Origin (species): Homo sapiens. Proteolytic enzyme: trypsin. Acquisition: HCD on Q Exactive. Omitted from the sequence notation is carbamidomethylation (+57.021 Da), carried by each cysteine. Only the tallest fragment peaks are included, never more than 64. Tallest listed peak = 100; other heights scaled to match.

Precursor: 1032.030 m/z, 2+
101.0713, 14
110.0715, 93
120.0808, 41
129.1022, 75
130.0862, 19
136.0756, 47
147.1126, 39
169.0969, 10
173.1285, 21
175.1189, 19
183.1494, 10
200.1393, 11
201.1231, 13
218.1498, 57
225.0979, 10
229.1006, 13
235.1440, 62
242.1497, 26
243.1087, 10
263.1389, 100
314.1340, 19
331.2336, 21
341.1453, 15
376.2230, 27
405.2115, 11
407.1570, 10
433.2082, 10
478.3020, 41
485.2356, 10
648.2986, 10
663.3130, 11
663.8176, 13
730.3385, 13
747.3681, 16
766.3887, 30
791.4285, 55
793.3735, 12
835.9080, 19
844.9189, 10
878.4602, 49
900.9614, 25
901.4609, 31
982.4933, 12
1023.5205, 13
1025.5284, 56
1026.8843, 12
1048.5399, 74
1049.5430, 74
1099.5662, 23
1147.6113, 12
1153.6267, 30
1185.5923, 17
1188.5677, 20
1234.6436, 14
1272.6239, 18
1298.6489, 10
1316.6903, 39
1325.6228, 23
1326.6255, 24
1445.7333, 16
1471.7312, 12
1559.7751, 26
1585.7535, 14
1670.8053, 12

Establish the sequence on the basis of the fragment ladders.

Charge 2+ and m/z 1032.030 put the neutral mass of the precursor at 2062.045 Da.

y ions in order from the C-terminus, measured from water plus a proton (19.018):
y1 147.1126: +128.0948 = K
y2 218.1498: +71.0372 = A
y3 331.2336: +113.0838 = L/I
y4 478.3020: +147.0684 = F
y 791.4285: +313.1265 = residues left unassigned
y 878.4602: +87.0317 = S
y 1025.5284: +147.0682 = F
y 1153.6267: +128.0983 = K
y 1316.6903: +163.0636 = Y
y 1445.7333: +129.0430 = E
y 1559.7751: +114.0418 = N
From the last y ion to the whole peptide (MH+): 503.28 = residues left unassigned

With a proton (1.007) as the starting point, the b ladder from the N-terminus reads:
b2 263.1389: +262.1316 = a gap that may be V + Y (this step gives no order)
b3 376.2230: +113.0841 = L/I
b 747.3681: +371.1451 = residues left unassigned
b 1185.5923: +438.2242 = residues left unassigned
b 1272.6239: +87.0316 = S
b 1585.7535: +313.1296 = residues left unassigned

Joining the ladders at b 376.2230 and y 1559.7751: 128.06 = Q

Partial sequence: {262.1316}LQNEYKFS{313.1296}FLAK. Read L as L or I.

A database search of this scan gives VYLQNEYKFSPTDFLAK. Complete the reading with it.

Gap 262.1316 -> VY (262.132)
Gap 313.1296 -> PTD (313.127)
The whole peptide comes to 2062.041 Da, against 2062.045 measured.

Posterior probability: 0.99
Peak annotations: 147.1126 (y1 +K) | 218.1498 (y2 +A) | 331.2336 (y3 +L) | 478.3020 (y4 +F) | 791.4285 (y7 +PTD) | 878.4602 (y8 +S) | 1025.5284 (y9 +F) | 1153.6267 (y10 +K) | 1316.6903 (y11 +Y) | 1445.7333 (y12 +E) | 1559.7751 (y13 +N) | 900.9614 (y15^2 +LQ) | 982.4933 (y16^2 +Y) | 263.1389 (b2 +VY) | 376.2230 (b3 +L) | 747.3681 (b6 +QNE) | 1185.5923 (b9 +YKF) | 1272.6239 (b10 +S) | 1585.7535 (b13 +PTD) | 793.3735 (b13^2) | 129.1022 (y1-H2O) | 130.0862 (y1-NH3) | 200.1393 (y2-H2O) | 201.1231 (y2-NH3) | 1670.8053 (y14-NH3) | 835.9080 (y14-NH3^2) | 730.3385 (b6-NH3) | 235.1440 (a2) | 1023.5205 (prec-NH3^2) | 242.1497 (internal-LQ) | 243.1087 (internal-QN) | 314.1340 (internal-PTD) | 405.2115 (internal-YLQ) | 407.1570 (internal-NEY) | 433.2082 (internal-FSPT) | 485.2356 (internal-LQNE) | 101.0713 (imm. Q) | 120.0808 (imm. F) | 136.0756 (imm. Y) | 901.4609 (y15^2 13C)